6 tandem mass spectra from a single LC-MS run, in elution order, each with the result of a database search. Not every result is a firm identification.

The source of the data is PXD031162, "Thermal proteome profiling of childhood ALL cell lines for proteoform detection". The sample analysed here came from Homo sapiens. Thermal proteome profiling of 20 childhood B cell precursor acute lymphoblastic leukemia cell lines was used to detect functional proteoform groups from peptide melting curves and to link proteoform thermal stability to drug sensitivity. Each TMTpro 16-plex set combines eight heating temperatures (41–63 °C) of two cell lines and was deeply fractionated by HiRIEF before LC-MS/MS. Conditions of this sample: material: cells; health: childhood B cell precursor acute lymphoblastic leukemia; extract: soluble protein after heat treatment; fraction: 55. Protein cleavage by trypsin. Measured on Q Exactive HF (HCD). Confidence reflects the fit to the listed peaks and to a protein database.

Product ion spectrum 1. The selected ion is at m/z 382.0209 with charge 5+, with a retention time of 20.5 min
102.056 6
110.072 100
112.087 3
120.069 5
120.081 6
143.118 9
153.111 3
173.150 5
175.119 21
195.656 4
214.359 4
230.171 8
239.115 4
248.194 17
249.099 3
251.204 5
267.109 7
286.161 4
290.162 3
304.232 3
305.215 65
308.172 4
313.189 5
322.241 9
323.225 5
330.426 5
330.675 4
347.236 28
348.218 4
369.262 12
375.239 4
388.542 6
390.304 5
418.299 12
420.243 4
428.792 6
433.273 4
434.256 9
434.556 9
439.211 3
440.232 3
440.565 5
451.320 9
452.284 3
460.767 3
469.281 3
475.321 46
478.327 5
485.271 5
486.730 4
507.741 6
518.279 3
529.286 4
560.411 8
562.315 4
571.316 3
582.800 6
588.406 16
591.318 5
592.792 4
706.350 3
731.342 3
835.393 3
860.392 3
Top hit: (tmtpro)-LGIHEDSQN(deam)RK(tmtpro)
Posterior probability: 0.40
Close rivals: (tmtpro)-LGIHEDSQ(deam)NRK(tmtpro) (0.40); (tmtpro)-LGIHEDSQNRK(tmtpro) via the M+1 peak (0.15)
Taxon: Homo sapiens
Fragment annotation for the first candidate:
102.056 6 E immonium
110.072 100 H immonium
112.087 3 R-NH3 immonium
120.069 5 ?
120.081 6 ?
143.118 9 ?
153.111 3 ?
173.150 5 ?
175.119 21 ?
195.656 4 ?
214.359 4 ?
230.171 8 ?
239.115 4 ?
248.194 17 ?
249.099 3 ?
251.204 5 ?
267.109 7 ?
286.161 4 ?
290.162 3 ?
304.232 3 ?
305.215 65 intact tag
308.172 4 internal-GIH
313.189 5 y5 3+
322.241 9 ?
323.225 5 ?
330.426 5 ?
330.675 4 ?
347.236 28 ?
348.218 4 ?
369.262 12 ?
375.239 4 ?
388.542 6 ?
390.304 5 a1
418.299 12 b1
420.243 4 ?
428.792 6 ?
433.273 4 ?
434.256 9 ?
434.556 9 ?
439.211 3 ?
440.232 3 y8 3+
440.565 5 y8 3+ iso1
451.320 9 y1
452.284 3 ?
460.767 3 y5-NH3 2+
469.281 3 y5 2+
475.321 46 b2
478.327 5 ?
485.271 5 b6 2+
486.730 4 ?
507.741 6 ?
518.279 3 y6-NH3 2+
529.286 4 ?
560.411 8 a3
562.315 4 ?
571.316 3 ?
582.800 6 y7-NH3 2+
588.406 16 b3
591.318 5 y7 2+
592.792 4 ?
706.350 3 ?
731.342 3 ?
835.393 3 ?
860.392 3 ?

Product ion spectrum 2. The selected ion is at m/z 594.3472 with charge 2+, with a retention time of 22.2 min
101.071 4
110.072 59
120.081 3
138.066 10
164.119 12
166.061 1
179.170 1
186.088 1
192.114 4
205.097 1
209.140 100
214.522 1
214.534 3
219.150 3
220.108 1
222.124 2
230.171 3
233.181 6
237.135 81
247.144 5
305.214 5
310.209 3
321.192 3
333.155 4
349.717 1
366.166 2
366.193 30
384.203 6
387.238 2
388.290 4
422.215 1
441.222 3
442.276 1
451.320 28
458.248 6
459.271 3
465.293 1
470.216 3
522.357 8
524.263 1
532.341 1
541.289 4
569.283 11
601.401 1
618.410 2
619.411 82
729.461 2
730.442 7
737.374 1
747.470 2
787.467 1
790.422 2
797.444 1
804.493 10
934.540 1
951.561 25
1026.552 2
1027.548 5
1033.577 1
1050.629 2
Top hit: HVFGQPAK(tmtpro)
Posterior probability: 0.99
Close rivals: none
Error: +1.3 ppm; Taxon: Homo sapiens
Fragment annotation:
101.071 4 Q immonium
110.072 59 H immonium
120.081 3 F immonium
138.066 10 ?
164.119 12 ?
166.061 1 ?
179.170 1 ?
186.088 1 internal-GQ
192.114 4 ?
205.097 1 internal-FG
209.140 100 a2
214.522 1 ?
214.534 3 ?
219.150 3 internal-VF-CO
220.108 1 ?
222.124 2 ?
230.171 3 ?
233.181 6 ?
237.135 81 b2
247.144 5 internal-VF
305.214 5 intact tag
310.209 3 ?
321.192 3 ?
333.155 4 internal-FGQ
349.717 1 ?
366.166 2 ?
366.193 30 b3-H2O
384.203 6 b3
387.238 2 ?
388.290 4 ?
422.215 1 ?
441.222 3 b4
442.276 1 ?
451.320 28 y1
458.248 6 ?
459.271 3 ?
465.293 1 ?
470.216 3 ?
522.357 8 y2
524.263 1 ?
532.341 1 ?
541.289 4 a5
569.283 11 b5
601.401 1 y3-H2O
618.410 2 ?
619.411 82 y3
729.461 2 y4-H2O
730.442 7 y4-NH3
737.374 1 b7
747.470 2 y4
787.467 1 y5-NH3
790.422 2 ?
797.444 1 ?
804.493 10 y5
934.540 1 y6-NH3
951.561 25 y6
1026.552 2 ?
1027.548 5 ?
1033.577 1 ?
1050.629 2 y7

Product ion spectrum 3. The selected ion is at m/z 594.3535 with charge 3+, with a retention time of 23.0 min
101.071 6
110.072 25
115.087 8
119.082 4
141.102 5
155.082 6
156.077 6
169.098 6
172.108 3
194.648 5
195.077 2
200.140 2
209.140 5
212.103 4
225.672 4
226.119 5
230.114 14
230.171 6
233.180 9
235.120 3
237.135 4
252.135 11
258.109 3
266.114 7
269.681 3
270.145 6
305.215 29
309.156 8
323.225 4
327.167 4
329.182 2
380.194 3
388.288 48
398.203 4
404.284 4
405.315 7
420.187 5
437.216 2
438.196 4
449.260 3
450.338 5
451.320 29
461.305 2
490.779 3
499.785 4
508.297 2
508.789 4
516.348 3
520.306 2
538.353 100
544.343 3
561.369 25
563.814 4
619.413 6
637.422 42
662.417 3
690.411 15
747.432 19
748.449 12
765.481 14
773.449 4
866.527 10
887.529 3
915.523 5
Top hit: K(tmtpro)QEGPATQVSK(tmtpro)
Posterior probability: 0.95
Close rivals: none
Error: +2.6 ppm; Taxon: Homo sapiens
Fragment annotation:
101.071 6 Q immonium
110.072 25 ?
115.087 8 ?
119.082 4 ?
141.102 5 internal-PA-CO
155.082 6 internal-GP
156.077 6 ?
169.098 6 internal-PA
172.108 3 ?
194.648 5 ?
195.077 2 ?
200.140 2 ?
209.140 5 ?
212.103 4 internal-TQ-H2O
225.672 4 ?
226.119 5 internal-GPA
230.114 14 internal-TQ
230.171 6 ?
233.180 9 ?
235.120 3 ?
237.135 4 ?
252.135 11 internal-PAT-H2O
258.109 3 internal-QE
266.114 7 ?
269.681 3 y2 2+
270.145 6 internal-PAT
305.215 29 intact tag
309.156 8 ?
323.225 4 ?
327.167 4 internal-GPAT
329.182 2 internal-TQV
380.194 3 ?
388.288 48 ?
398.203 4 internal-PATQ
404.284 4 ?
405.315 7 a1
420.187 5 ?
437.216 2 ?
438.196 4 ?
449.260 3 b6-H2O 2+
450.338 5 ?
451.320 29 y1
461.305 2 ?
490.779 3 ?
499.785 4 b7-H2O 2+
508.297 2 ?
508.789 4 b7 2+
516.348 3 ?
520.306 2 ?
538.353 100 y2
544.343 3 b2-NH3
561.369 25 b2
563.814 4 b8-H2O 2+
619.413 6 y3-H2O
637.422 42 y3
662.417 3 a3
690.411 15 b3
747.432 19 b4
748.449 12 y4-NH3
765.481 14 y4
773.449 4 ?
866.527 10 y5
887.529 3 a6
915.523 5 b6

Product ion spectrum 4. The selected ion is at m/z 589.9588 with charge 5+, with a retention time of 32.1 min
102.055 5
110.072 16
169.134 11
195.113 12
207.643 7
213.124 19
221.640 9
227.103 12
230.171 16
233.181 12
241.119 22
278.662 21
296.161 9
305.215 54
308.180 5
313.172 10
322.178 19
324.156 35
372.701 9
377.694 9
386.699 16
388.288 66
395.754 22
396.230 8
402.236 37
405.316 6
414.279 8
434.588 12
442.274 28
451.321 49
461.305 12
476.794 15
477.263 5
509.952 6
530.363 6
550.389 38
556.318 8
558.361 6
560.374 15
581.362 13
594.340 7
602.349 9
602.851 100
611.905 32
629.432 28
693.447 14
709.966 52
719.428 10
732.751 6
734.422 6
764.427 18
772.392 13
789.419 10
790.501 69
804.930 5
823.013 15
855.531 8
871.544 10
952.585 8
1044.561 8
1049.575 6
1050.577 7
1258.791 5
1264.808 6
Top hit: (tmtpro)-HNSEK(tmtpro)PPEPVK(tmtpro)PE(me)VK(tmtpro)
Posterior probability: 0.90
Close rivals: none
Error: +2.8 ppm; Taxon: Homo sapiens
Fragment annotation:
102.055 5 E immonium
110.072 16 H immonium
169.134 11 ?
195.113 12 internal-PP
207.643 7 ?
213.124 19 internal-PE(me)-CO
221.640 9 b1 2+
227.103 12 internal-PE
230.171 16 ?
233.181 12 ?
241.119 22 internal-PE(me)
278.662 21 b2 2+
296.161 9 ?
305.215 54 intact tag
308.180 5 ?
313.172 10 b3-H2O 2+
322.178 19 b3 2+
324.156 35 internal-PPE
372.701 9 ?
377.694 9 b4-H2O 2+
386.699 16 b4 2+
388.288 66 ?
395.754 22 y4 2+
396.230 8 ?
402.236 37 b5 3+
405.316 6 ?
414.279 8 a1
434.588 12 b6 3+
442.274 28 b1
451.321 49 y1
461.305 12 ?
476.794 15 ?
477.263 5 ?
509.952 6 b8 3+
530.363 6 internal-K(tmtpro)P
550.389 38 y2
556.318 8 b2
558.361 6 ?
560.374 15 ?
581.362 13 y10 3+
594.340 7 b5-NH3 2+
602.349 9 ?
602.851 100 b5 2+
611.905 32 y5 2+
629.432 28 internal-PVK(tmtpro)
693.447 14 y3
709.966 52 y7 2+
719.428 10 b11 3+
732.751 6 ?
734.422 6 ?
764.427 18 b8 2+
772.392 13 b4
789.419 10 ?
790.501 69 y4
804.930 5 ?
823.013 15 y9 2+
855.531 8 internal-PEPVK(tmtpro)
871.544 10 y10 2+
952.585 8 internal-PPEPVK(tmtpro)
1044.561 8 ?
1049.575 6 ?
1050.577 7 ?
1258.791 5 ?
1264.808 6 ?

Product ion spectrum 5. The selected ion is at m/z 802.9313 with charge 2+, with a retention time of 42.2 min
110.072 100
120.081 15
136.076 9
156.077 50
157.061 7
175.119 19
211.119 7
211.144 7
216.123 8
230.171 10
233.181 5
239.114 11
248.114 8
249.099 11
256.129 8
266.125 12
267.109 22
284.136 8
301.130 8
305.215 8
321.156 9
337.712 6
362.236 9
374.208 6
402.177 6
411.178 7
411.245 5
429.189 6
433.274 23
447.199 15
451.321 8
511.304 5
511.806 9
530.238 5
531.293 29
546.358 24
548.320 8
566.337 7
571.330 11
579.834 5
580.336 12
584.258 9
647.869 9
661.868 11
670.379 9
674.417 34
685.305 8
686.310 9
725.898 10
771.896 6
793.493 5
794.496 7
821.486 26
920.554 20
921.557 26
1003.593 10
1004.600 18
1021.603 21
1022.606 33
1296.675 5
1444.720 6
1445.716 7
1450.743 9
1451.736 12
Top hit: (tmtpro)-GAIQFVTHYQH
Posterior probability: 0.99
Close rivals: none
Error: +3.0 ppm; Taxon: Homo sapiens
Fragment annotation:
110.072 100 H immonium
120.081 15 F immonium
136.076 9 Y immonium
156.077 50 y1
157.061 7 ?
175.119 19 ?
211.119 7 internal-TH-CO
211.144 7 ?
216.123 8 ?
230.171 10 ?
233.181 5 ?
239.114 11 internal-TH
248.114 8 ?
249.099 11 ?
256.129 8 ?
266.125 12 y2-H2O
267.109 22 y2-NH3
284.136 8 y2
301.130 8 internal-HY
305.215 8 intact tag
321.156 9 ?
337.712 6 ?
362.236 9 b1
374.208 6 ?
402.177 6 internal-THY
411.178 7 ?
411.245 5 ?
429.189 6 y3-H2O
433.274 23 b2
447.199 15 y3
451.321 8 ?
511.304 5 ?
511.806 9 ?
530.238 5 internal-THYQ
531.293 29 ?
546.358 24 b3
548.320 8 ?
566.337 7 ?
571.330 11 ?
579.834 5 b8 2+
580.336 12 ?
584.258 9 y4
647.869 9 ?
661.868 11 ?
670.379 9 ?
674.417 34 b4
685.305 8 y5
686.310 9 ?
725.898 10 ?
771.896 6 ?
793.493 5 a5
794.496 7 ?
821.486 26 b5
920.554 20 b6
921.557 26 ?
1003.593 10 b7-H2O
1004.600 18 ?
1021.603 21 b7
1022.606 33 ?
1296.675 5 ?
1444.720 6 ?
1445.716 7 ?
1450.743 9 ?
1451.736 12 ?

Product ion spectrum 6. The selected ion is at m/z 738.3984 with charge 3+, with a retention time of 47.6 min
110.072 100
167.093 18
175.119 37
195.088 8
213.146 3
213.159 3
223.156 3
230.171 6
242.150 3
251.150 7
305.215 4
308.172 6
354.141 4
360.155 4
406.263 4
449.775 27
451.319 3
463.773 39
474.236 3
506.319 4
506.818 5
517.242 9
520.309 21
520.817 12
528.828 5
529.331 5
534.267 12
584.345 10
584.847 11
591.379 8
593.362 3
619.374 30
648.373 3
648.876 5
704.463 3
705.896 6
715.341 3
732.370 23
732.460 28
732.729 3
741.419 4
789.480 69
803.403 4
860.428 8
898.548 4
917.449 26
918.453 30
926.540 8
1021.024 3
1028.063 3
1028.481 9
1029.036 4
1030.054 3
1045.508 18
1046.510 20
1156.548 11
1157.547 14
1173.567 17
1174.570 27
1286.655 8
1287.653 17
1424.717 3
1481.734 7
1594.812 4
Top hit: (tmtpro)-TNVLGHLQQGGAPTPFDR via the M+1 peak
Posterior probability: 0.90
Close rivals: none
Taxon: Homo sapiens
Fragment annotation:
110.072 100 H immonium
167.093 18 internal-GH-CO
175.119 37 y1
195.088 8 internal-GH
213.146 3 ?
213.159 3 internal-VL
223.156 3 internal-HL-CO
230.171 6 ?
242.150 3 internal-LQ
251.150 7 internal-HL
305.215 4 intact tag
308.172 6 internal-LGH
354.141 4 ?
360.155 4 internal-PFD
406.263 4 b1
449.775 27 ?
451.319 3 ?
463.773 39 b6 2+
474.236 3 ?
506.319 4 ?
506.818 5 ?
517.242 9 y4-NH3
520.309 21 b2
520.817 12 ?
528.828 5 ?
529.331 5 ?
534.267 12 y4
584.345 10 b8 2+
584.847 11 b8 2+ iso1
591.379 8 a3
593.362 3 ?
619.374 30 b3
648.373 3 b9 2+
648.876 5 b9 2+ iso1
704.463 3 a4
705.896 6 ?
715.341 3 y6-NH3
732.370 23 y6
732.460 28 b4
732.729 3 ?
741.419 4 ?
789.480 69 b5
803.403 4 y7
860.428 8 y8
898.548 4 a6
917.449 26 y9
918.453 30 y9 iso1
926.540 8 b6
1021.024 3 ?
1028.063 3 ?
1028.481 9 y10-NH3
1029.036 4 ?
1030.054 3 ?
1045.508 18 y10
1046.510 20 y10 iso1
1156.548 11 y11-NH3
1157.547 14 y11-NH3 iso1
1173.567 17 y11
1174.570 27 y11 iso1
1286.655 8 y12
1287.653 17 y12 iso1
1424.717 3 ?
1481.734 7 ?
1594.812 4 ?